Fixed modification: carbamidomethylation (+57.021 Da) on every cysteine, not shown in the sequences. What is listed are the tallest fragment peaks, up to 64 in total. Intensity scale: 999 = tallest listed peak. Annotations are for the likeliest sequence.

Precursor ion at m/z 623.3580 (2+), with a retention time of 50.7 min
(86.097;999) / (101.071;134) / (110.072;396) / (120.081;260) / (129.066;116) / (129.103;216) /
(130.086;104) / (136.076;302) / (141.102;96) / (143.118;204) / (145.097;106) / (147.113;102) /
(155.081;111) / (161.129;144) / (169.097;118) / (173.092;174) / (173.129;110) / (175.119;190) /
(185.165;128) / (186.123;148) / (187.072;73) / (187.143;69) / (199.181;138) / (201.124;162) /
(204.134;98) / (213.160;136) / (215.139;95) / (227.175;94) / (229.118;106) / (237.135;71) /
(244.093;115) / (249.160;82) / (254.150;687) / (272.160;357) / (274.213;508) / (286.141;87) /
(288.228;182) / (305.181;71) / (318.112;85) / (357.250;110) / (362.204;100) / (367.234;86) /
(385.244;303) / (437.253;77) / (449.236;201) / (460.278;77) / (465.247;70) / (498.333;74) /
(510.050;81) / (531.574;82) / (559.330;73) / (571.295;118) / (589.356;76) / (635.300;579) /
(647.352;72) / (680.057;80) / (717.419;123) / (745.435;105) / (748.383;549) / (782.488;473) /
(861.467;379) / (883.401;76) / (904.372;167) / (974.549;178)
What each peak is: y(1) (147.11), y(2) (204.13), y(3) (305.18), y(4) (362.20), y(5) (449.24), y(7) (635.30), y(8) (748.38), y(9) (861.47), y(10) (974.55), b(2) (173.09), b(3) (272.16), b(4) (385.24), b(5) (498.33), y(1)-H2O (129.10), y(1)-NH3 (130.09), y(2)-H2O (186.12), b(2)-H2O (155.08), b(3)-H2O (254.15), b(4)-H2O (367.23), a(2) (145.10), a(4) (357.25), internal TV-CO (173.13), internal VL-CO (185.17), internal GE (187.07), internal LI-CO (199.18), internal TV (201.12), internal VL (213.16), internal LI (227.18), immonium L/I (86.10)
Best hit: ATVLILGESGTGK
Conf.: about even
Other possibilities: ATVLLLGESGTGK (about even)
Mass alone cannot separate the I and L versions.

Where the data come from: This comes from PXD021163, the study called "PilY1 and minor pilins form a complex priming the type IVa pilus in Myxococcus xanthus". The biological source of the sample is Myxococcus xanthus DK 1622. The sample: strain: DK1622 derivative. Proteins were cut into peptides with trypsin. Instrument for these spectra: Q Exactive.